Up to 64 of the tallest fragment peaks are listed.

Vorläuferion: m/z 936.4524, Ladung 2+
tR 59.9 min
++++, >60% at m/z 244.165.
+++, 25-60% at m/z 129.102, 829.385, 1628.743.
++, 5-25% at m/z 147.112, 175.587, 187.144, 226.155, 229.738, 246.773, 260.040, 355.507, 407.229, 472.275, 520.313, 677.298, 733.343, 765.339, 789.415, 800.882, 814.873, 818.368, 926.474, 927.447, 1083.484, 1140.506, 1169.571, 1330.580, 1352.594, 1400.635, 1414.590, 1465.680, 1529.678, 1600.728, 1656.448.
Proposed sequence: TLKEAC[Carbamidomethyl]DQHGPDLYPK
Conf.: 50%
Also possible: TLKEAC[Carbamidomethyl]DQHGPDIYPK (50%)
Peaks accounted for (top candidate):
129.102  y_1-H2O
147.112  y_1
187.144  a_2
226.155  y_2-H2O
244.165  y_2
407.229  y_3
472.275  b_4
520.313  y_4
733.343  b_13++
765.339  y_13++
789.415  y_7
814.873  b_14++
818.368  b_7
829.385  y_14++
926.474  y_8
927.447  parent-H2O++
1083.484  b_9
1140.506  b_10
1169.571  y_10
1352.594  b_12
1400.635  y_12
1465.680  b_13
1529.678  y_13
1628.743  b_14

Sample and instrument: The study's record names Homo sapiens and Mus musculus. Digestion protease: trypsin. The spectra were recorded on Q Exactive.